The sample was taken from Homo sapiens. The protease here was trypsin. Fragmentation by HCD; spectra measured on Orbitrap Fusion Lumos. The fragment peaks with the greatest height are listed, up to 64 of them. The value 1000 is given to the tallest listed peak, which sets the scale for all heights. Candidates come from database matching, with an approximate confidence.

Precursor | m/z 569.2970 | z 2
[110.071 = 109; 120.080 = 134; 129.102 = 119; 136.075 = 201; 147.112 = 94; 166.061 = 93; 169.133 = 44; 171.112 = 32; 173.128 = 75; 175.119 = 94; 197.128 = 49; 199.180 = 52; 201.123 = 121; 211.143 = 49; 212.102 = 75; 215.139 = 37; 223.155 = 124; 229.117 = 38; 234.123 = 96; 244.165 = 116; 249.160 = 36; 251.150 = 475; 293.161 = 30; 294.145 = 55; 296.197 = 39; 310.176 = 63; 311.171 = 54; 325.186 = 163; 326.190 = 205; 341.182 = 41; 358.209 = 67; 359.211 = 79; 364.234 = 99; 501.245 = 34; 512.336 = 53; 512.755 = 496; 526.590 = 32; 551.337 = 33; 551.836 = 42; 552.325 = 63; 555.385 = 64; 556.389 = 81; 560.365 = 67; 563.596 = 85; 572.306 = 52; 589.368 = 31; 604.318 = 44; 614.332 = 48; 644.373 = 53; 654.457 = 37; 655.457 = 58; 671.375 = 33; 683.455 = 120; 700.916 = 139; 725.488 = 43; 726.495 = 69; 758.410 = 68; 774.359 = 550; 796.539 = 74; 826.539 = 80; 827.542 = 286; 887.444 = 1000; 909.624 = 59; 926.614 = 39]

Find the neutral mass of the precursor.
From (m/z − 1.00728) × 2 we get 1136.579 Da.

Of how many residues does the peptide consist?
The peptide has 8 residues.

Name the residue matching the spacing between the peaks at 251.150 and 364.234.
They sit 113.084 apart, and that matches leucine or isoleucine (L/I) (residue mass 113.084).

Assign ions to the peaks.
mz,ion
175.12,y1 +R
501.25,y3 +YY
614.33,y4 +L
774.36,y5 +C[+57.0215]
887.44,y6 +I
512.76,y7^2 +H
251.15,b2 +LH
364.23,b3 +I
310.18,b5-H2O^2
223.16,a2
110.07,imm H
136.08,imm Y

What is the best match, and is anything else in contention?
LHIC[+57.0215]LYYR
Probability: 99%